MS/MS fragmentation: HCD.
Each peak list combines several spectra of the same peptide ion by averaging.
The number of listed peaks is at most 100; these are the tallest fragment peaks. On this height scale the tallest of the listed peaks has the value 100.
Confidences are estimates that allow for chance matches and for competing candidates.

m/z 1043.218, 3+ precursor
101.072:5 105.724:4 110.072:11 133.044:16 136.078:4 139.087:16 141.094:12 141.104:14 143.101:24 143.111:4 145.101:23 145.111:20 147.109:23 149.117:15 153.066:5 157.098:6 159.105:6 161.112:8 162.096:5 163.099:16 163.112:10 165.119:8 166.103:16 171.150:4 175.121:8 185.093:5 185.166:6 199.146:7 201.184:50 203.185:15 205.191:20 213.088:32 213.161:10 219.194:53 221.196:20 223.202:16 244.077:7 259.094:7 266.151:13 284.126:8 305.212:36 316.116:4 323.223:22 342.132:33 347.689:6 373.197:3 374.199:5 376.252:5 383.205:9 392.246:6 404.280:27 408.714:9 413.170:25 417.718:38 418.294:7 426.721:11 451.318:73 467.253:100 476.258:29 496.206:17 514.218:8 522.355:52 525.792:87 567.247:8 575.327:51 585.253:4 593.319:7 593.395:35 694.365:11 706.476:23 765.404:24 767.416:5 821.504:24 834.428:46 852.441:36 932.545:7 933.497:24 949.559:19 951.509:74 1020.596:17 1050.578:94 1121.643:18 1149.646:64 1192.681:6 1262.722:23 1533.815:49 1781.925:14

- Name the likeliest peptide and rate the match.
  - (+304.21)-SSNTASVVVLC(+57.02)TAPDEATAQDLAAK(+304.21) - very strong

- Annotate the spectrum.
  1050.578 = b8; 951.509 = b7; 451.318 = y1; 1149.646 = b9; 522.355 = y2; 1533.815 = y12; 834.428 = b6-H2O; 305.212 = intact tag; 852.441 = b6; 593.395 = y3; 342.132 = internal PDE; 213.088 = internal PD; 413.170 = internal APDE; 765.404 = b5; 821.504 = y5; 706.476 = y4; 1262.722 = b10; 949.559 = y6; 1121.643 = y8; 1020.596 = y7; 133.044 = immonium C(cam); 694.365 = b4; 213.161 = internal VL; 514.218 = internal PDEAT; 284.126 = internal APD; 593.319 = b3; 199.146 = internal VV; 932.545 = y6-NH3; 392.246 = b1; 185.166 = internal VL-CO; 1192.681 = y9; 767.416 = y12 2+; 185.093 = internal PD-CO; 101.072 = immonium Q; 316.116 = internal DEA; 171.150 = internal VV-CO; 585.253 = internal PDEATA

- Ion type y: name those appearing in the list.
  y1, y2, y3, y4, y5, y6, y7, y8, y9 and y12.

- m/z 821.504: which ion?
  m/z 821.504 is identified as y5, representing the last 5 residues (DLAAK), charge 1+.

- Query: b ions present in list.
  b1, b3, b4, b5, b6, b7, b8, b9 and b10.